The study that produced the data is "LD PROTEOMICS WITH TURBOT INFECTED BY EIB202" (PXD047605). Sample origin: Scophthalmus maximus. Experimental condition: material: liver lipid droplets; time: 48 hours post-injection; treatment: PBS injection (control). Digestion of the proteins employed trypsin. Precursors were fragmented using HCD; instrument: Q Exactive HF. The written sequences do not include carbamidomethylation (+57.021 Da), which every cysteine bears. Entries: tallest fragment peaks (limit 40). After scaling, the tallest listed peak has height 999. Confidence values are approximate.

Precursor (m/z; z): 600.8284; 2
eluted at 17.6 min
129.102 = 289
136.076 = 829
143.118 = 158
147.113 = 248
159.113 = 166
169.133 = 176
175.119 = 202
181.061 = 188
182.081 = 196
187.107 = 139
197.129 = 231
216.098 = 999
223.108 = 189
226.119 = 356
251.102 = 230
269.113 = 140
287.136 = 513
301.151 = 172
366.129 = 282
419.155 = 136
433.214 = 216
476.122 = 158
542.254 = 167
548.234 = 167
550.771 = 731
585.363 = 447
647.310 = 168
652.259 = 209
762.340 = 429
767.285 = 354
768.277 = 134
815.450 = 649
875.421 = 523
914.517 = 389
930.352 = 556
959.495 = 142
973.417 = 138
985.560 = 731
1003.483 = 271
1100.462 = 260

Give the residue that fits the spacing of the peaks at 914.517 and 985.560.
It works out to 71.043, which fits alanine (A) (residue mass 71.037).

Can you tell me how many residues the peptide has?
11 residues long.

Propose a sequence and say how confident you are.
{"SQAVTEPVLEK": "99%"}

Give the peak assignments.
147.11: y1 +K, 585.36: y5, 815.45: y7 +TE, 914.52: y8 +V, 985.56: y9 +A, 216.10: b2 +SQ, 287.14: b3 +A, 129.10: y1-H2O

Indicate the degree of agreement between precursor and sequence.
The calculated m/z is 600.8272, so the error is +2.1 ppm.

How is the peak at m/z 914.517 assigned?
m/z 914.517 corresponds to y8, i.e. the last 8 residues (VTEPVLEK), charge 1+.

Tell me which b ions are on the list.
b2 and b3.